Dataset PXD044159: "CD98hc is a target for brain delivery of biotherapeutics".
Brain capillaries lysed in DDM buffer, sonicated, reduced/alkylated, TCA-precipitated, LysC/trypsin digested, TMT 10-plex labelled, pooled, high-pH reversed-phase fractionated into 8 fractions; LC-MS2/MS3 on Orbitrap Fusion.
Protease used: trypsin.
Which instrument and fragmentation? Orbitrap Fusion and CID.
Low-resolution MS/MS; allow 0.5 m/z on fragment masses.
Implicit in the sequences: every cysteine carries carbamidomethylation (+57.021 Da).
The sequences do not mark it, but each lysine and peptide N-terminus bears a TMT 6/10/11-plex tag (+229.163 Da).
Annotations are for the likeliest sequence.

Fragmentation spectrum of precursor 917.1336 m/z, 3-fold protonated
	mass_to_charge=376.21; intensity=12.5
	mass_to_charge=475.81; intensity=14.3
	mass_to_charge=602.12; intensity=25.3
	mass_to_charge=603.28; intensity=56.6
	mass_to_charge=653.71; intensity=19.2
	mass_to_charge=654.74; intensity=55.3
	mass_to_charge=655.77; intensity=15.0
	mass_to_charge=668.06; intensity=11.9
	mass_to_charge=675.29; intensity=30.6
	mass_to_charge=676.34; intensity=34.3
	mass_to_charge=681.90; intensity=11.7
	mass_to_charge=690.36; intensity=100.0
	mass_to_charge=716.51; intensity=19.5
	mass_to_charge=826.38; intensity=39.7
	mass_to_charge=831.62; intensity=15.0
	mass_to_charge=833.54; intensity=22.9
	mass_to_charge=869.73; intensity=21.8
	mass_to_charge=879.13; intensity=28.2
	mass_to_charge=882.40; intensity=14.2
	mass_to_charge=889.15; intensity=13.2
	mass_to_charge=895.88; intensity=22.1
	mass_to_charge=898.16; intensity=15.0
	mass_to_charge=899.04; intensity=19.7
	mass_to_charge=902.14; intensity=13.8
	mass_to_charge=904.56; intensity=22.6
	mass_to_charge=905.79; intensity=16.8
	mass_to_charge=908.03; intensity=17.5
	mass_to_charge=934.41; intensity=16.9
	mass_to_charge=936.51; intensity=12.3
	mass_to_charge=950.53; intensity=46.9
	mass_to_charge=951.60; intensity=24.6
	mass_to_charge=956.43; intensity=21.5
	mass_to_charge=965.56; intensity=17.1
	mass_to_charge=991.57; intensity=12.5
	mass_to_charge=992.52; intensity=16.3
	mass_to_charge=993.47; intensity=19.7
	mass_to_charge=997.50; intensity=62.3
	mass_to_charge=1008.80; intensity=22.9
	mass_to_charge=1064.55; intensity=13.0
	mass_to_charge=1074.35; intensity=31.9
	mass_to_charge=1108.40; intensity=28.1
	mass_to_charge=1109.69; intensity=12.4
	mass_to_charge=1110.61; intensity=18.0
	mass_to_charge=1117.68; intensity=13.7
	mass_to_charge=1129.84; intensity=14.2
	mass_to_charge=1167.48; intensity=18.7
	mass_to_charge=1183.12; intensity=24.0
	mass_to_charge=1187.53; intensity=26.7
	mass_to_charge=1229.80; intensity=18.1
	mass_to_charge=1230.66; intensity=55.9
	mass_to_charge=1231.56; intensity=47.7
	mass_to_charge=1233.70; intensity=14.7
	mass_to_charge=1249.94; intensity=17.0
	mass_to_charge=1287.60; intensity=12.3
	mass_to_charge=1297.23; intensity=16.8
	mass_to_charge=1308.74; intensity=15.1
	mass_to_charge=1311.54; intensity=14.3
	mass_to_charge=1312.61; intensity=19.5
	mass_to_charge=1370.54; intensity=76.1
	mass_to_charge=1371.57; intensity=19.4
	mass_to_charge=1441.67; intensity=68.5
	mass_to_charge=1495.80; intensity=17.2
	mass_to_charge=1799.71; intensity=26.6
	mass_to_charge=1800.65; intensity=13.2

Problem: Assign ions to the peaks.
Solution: 376.21 -> y1; 603.28 -> y3; 716.51 -> y4; 950.53 -> y6; 475.81 -> y6^2+; 1064.55 -> y7; 1308.74 -> y9; 654.74 -> y9^2+; 690.36 -> y10^2+; 879.13 -> y13^2+; 936.51 -> y14^2+; 602.12 -> b4; 993.47 -> b7; 1108.40 -> b8; 1370.54 -> b10; 1441.67 -> b11; 1799.71 -> b14; 1187.53 -> b19^2+; 1074.35 -> y16^2+ or b17^2+; 951.60 -> y6 isotope; 1371.57 -> b10 isotope; 1800.65 -> b14 isotope

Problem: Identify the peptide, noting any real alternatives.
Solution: VTGDFEDDFDAPFNPHLNLK
Assignment confidence: very high, 99%
Runners-up: none

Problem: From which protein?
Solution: Rho GTPase-activating protein SYDE1 (SYDE1, Q6ZW31), residues 695 to 714.

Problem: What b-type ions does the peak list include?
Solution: b4, b7, b8, b10, b11, b14 and b19.

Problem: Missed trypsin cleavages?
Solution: No.

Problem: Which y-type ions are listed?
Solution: y1, y3, y4, y6, y7, y9, y10, y13 and y14.